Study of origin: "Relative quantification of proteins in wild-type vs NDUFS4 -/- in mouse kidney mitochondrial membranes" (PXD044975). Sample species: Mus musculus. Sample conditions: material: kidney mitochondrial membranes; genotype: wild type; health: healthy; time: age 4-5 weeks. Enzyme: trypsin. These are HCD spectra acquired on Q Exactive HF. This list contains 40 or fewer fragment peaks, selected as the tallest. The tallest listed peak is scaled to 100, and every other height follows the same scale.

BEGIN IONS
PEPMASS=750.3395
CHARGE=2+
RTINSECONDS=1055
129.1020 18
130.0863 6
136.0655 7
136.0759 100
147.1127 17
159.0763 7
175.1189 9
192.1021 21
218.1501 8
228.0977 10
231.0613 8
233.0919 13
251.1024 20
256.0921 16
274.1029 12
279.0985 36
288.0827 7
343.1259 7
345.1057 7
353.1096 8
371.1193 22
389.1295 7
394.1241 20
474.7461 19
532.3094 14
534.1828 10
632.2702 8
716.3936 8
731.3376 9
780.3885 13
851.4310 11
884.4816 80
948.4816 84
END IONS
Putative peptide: YDDGTPATM[Oxidation]SQVAK
How sure: 99%
Modified residues: oxidation on M9
Precursor mass error: +2.3 ppm
Matched intensity: 82%
Measured neutral mass: 1498.664 Da
Residues the ladder does not order: Y1-D2, G4-T5, T8-M9, S10-V12
Annotated peaks: 147.1127 y(1), 218.1501 y(2), 532.3094 y(5), 780.3885 y(7), 851.4310 y(8), 948.4816 y(9), 474.7461 y(9)^2, 279.0985 b(2), 394.1241 b(3), 129.1020 y(1)-H2O, 130.0863 y(1)-NH3, 716.3936 y(7)-CH4SO, 884.4816 y(9)-CH4SO, 534.1828 b(5)-H2O, 251.1024 a(2), 159.0763 internal-GT, 231.0613 internal-DD, 256.0921 internal-DGT-H2O, 274.1029 internal-DGT, 288.0827 internal-DDG, 389.1295 internal-DDGT, 632.2702 internal-PATM[Oxidation]SQ, 136.0759 Imm-Y